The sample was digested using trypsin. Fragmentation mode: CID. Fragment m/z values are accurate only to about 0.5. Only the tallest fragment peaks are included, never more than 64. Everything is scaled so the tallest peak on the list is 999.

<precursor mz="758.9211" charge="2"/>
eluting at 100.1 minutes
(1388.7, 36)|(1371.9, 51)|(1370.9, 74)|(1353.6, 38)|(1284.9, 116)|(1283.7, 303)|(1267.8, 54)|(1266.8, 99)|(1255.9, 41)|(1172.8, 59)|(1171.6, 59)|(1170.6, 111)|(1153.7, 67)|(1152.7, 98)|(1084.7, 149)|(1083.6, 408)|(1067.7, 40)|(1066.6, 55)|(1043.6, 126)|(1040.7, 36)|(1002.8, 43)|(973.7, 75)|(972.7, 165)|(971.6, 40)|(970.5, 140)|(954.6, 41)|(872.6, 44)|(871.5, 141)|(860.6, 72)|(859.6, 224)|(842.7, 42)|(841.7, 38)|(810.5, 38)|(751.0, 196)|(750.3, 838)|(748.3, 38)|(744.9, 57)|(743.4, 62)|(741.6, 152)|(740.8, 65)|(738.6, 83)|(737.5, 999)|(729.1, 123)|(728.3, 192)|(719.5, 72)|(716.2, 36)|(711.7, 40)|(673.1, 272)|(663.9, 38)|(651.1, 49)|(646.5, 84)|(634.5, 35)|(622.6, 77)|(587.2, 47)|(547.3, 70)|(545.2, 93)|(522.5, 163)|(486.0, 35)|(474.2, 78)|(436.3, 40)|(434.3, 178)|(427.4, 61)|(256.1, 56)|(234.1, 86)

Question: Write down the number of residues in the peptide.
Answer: Peptide length = 14 residues.

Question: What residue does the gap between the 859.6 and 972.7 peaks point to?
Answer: Difference 113.1, in line with leucine or isoleucine (L/I) (residue mass 113.1).

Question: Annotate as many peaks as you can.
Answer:
y2 +SK 234.1
y4 +SI 434.3
y5 +I 547.3
y6 +V 646.5
y8 +GR 859.6
y9 +L 972.7
y10 +A 1043.6
y10++ 522.5
y12++ +AE 622.6
y13++ +T 673.1
b4 474.2
b5 +A 545.2
b8 +LGR 871.5
b9 +V 970.5
b10 +I 1083.6
b11 +S 1170.6
b12 +I 1283.7
y8-H2O 841.7
y9-H2O 954.6
b2-H2O 256.1
b10-NH3 1066.6
b11-H2O 1152.7
b12-NH3 1266.8
p-H2O++ 750.3
y8 isotope 860.6
b8 isotope 872.6
b9 isotope 971.6
y9 isotope 973.7
b10-NH3 isotope 1067.7
b10 isotope 1084.7
b11 isotope 1171.6
b12-NH3 isotope 1267.8
b12 isotope 1284.9

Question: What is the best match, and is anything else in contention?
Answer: [Carbamyl]-ETAEALGRVISISK - high

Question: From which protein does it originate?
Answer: Glycine--tRNA ligase beta subunit (glyS, P54381), residues 569 to 582.

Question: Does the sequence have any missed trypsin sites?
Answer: The missed-cleavage count is 1, with no cut after R8.

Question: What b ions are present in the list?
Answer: b4, b5, b8, b9, b10, b11 and b12.

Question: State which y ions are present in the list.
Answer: y2, y4, y5, y6, y8, y9, y10, y12 and y13.